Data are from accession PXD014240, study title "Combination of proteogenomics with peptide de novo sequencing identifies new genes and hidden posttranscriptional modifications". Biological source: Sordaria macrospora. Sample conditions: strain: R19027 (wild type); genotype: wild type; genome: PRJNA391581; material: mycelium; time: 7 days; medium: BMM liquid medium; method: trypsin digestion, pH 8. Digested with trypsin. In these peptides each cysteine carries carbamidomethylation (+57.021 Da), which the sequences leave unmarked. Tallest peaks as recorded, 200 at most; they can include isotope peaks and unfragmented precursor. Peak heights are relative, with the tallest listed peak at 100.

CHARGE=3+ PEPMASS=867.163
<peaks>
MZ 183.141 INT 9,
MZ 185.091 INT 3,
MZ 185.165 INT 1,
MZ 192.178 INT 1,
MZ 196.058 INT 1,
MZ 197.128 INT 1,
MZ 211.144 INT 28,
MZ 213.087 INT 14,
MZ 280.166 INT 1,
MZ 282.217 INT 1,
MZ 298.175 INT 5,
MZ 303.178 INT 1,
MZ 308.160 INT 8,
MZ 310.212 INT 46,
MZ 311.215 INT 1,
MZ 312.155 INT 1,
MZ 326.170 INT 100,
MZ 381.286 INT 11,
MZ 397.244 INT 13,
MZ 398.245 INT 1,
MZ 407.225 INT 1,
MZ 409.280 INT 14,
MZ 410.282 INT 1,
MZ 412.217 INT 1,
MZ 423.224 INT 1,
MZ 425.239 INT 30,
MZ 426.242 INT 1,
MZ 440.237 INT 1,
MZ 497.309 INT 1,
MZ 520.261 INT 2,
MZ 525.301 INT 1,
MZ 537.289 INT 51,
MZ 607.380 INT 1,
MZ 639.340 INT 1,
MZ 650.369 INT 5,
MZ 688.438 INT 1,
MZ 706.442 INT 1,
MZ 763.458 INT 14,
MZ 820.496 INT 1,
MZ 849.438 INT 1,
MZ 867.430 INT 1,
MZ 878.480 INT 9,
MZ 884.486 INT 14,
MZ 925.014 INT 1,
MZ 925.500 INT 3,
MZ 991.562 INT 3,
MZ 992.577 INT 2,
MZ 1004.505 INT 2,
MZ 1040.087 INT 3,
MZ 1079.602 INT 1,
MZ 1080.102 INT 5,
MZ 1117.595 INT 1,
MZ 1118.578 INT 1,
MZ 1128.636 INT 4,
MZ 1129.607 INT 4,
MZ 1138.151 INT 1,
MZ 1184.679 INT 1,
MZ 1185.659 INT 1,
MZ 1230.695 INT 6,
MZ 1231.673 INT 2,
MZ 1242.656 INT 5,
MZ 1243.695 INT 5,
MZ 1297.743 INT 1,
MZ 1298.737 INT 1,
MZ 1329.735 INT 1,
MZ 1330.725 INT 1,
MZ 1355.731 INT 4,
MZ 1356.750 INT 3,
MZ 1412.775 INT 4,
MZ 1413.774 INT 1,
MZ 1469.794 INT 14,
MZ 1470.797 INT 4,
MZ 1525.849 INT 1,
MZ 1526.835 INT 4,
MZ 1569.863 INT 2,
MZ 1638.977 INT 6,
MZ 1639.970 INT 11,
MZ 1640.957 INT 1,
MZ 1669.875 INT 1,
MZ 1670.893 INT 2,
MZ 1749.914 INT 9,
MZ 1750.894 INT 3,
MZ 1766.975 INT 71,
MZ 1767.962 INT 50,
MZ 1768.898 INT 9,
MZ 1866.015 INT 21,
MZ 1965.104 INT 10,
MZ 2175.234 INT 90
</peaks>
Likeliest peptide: DPLVPLVVPTVNLNHLDLIPHQR
Conf.: 99%
Close rivals: -
Formula: C119H195N33O32; Theoretical neutral mass: 2598.4646 Da; Bonds covered: 17 of 22; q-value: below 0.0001; Source protein: Aspartate-semialdehyde dehydrogenase (SMACR_01246, A0A8S8ZET6); Location: 116-138; Observed mass: 2598.467 Da; Stretches of unproven order: D1-P2, P5-L6, P9-V11, Q22-R23
Explained peaks: y2 = 303.178, y3 = 440.237, y4 = 537.289, y5 = 650.369, y6 = 763.458, y7 = 878.480, y8 = 991.562, y9 = 1128.636, y10 = 1242.656, y11 = 1355.731, y12 = 1469.794, y15 = 1766.975, y16 = 1866.015, y17 = 1965.104, y19 = 2175.234, b2 = 213.087, b3 = 326.170, b4 = 425.239, y4-NH3 = 520.261, y15-NH3 = 1749.914, y16-NH3 2+ = 925.014, y19-NH3 2+ = 1079.602, b3-H2O = 308.160, b4-H2O = 407.225, a2 = 185.091, a3 = 298.175, a4 = 397.244, internal-VP = 197.128, internal-PL = 211.144, internal-PLV = 310.212, internal-VPLV = 409.280, internal-PTVN = 412.217, internal-PTVNL = 525.301, internal-PLVVPT = 607.380, internal-PTVNLN = 639.340, internal-PLV isotope = 311.215, a4 isotope = 398.245, internal-VPLV isotope = 410.282, b4 isotope = 426.242, y12 isotope = 1470.797